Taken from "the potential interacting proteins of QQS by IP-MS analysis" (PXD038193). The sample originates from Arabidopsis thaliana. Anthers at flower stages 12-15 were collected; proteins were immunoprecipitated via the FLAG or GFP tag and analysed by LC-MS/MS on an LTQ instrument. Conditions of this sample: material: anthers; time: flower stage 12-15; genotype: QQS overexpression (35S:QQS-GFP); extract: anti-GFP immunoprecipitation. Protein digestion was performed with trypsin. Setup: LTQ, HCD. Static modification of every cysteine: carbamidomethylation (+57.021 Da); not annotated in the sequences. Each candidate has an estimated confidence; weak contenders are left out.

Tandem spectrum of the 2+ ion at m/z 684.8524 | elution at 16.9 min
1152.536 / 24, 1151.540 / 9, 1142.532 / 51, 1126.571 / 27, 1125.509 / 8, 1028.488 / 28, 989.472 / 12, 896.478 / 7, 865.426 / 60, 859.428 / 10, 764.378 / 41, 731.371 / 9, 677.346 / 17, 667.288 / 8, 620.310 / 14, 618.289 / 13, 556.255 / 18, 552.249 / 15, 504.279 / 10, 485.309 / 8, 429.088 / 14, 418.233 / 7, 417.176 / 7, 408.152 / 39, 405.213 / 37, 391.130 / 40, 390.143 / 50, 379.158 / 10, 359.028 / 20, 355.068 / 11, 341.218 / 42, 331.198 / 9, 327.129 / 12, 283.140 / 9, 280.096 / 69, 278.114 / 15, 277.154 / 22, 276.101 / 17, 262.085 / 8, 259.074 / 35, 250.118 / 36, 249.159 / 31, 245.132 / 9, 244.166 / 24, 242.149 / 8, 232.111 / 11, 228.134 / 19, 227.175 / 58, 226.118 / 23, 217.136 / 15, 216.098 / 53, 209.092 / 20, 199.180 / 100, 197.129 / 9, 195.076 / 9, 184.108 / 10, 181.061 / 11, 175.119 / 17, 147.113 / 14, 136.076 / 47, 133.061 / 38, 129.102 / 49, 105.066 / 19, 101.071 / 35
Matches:
- ILNYTSGTTSSPK (confidence 99%)
Measured neutral mass: 1367.690 Da
Peak labels: a2 = 199.180, y9 = 865.426, b2 = 227.175, y11 = 1142.532, y1-H2O = 129.102, Imm-Y = 136.076, b3 = 341.218, y8 = 764.378, y10 = 1028.488, y2 = 244.166, y7 = 677.346, y1 = 147.113, b4 = 504.279, internal NYT = 379.158, y3 = 331.198, b7-H2O = 731.371, y11-NH3 = 1125.509, y4 = 418.233